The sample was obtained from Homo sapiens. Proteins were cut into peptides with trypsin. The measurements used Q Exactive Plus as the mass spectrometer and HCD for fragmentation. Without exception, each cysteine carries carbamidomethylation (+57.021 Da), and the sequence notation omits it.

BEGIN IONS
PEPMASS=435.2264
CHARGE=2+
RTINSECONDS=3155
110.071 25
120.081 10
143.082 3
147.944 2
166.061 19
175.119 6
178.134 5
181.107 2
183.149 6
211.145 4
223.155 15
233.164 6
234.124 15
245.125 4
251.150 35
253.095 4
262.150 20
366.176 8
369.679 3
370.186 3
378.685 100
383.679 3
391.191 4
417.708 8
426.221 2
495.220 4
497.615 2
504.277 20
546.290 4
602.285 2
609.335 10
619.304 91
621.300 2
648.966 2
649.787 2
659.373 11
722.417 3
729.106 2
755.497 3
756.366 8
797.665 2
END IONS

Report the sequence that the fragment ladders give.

For the precursor at m/z 435.2264 in charge state 2+, the neutral mass is 868.438 Da.

y ladder (C-terminus first), start = water + proton (19.018):
y1 175.119: +156.101 = R
y2 262.150: +87.031 = S
y3 391.191: +129.041 = E
y4 504.277: +113.086 = L/I
y5 619.304: +115.027 = D
y6 756.366: +137.062 = H
Gap between the last y ion and the whole peptide (MH+): 113.08 = L/I

The b ions, taken from the N-terminus, build up from a proton (1.007):
b2 251.150: +250.143 = a gap that may be H + L/I (this step gives no order)
b3 366.176: +115.026 = D

It matches LHDLESR, which is 868.440 Da by calculation. Caveat: nothing in these steps tells L from I.

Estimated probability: 0.95
Fragment matches: 378.69 (y6^2) | 619.30 (y5) | 251.15 (b2) | 110.07 (immonium H) | 262.15 (y2) | 504.28 (y4) | 223.16 (a2) | 756.37 (y6) | 366.18 (b3) | 175.12 (y1) | 253.10 (int(HD)) | 495.22 (int(HDLE)) | 245.13 (y2-17) | 391.19 (y3) | 369.68 (y6-18^2) | 426.22 (precursor-18^2)